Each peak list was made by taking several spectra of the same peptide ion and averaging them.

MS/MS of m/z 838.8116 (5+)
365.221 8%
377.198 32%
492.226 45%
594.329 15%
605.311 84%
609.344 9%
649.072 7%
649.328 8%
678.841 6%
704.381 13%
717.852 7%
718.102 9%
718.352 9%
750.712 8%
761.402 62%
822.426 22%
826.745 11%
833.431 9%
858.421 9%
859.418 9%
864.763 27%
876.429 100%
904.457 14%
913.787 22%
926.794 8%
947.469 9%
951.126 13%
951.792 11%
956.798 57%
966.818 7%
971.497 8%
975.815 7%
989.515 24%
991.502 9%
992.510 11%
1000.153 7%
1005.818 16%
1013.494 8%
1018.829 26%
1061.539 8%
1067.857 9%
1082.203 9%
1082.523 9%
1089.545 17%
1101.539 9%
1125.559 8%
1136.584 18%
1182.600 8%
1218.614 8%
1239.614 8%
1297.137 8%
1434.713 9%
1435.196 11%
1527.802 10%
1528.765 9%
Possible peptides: {"SVPAIFLDRDGTINVDHGYVHEIDNFEFIDGVIDAMR": 0.90}
Theoretical neutral mass: 4189.0215 Da | Protein: D-glycero-beta-D-manno-heptose-1,7-bisphosphate 7-phosphatase (gmhB, P63228) | Location: 4-40 | Species: Escherichia coli | Residues whose order the peaks leave open: S1-E22, I23-N25, A35-R37
Ion assignments: 876.43 (y8), 605.31 (y5), 761.40 (y7), 492.23 (y4), 377.20 (y3), 1018.83 (b27(3+)), 989.52 (y9), 1136.58 (y10), 704.38 (y6), 1067.86 (b28(3+)), 859.42 (y8-H2O+i), 858.42 (y8-H2O), 1218.61 (b22(2+)), 971.50 (y9-H2O), 926.79 (b25(3+)), 975.82 (b26(3+))

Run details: The analysed material came from Escherichia coli. Precursors were fragmented using HCD.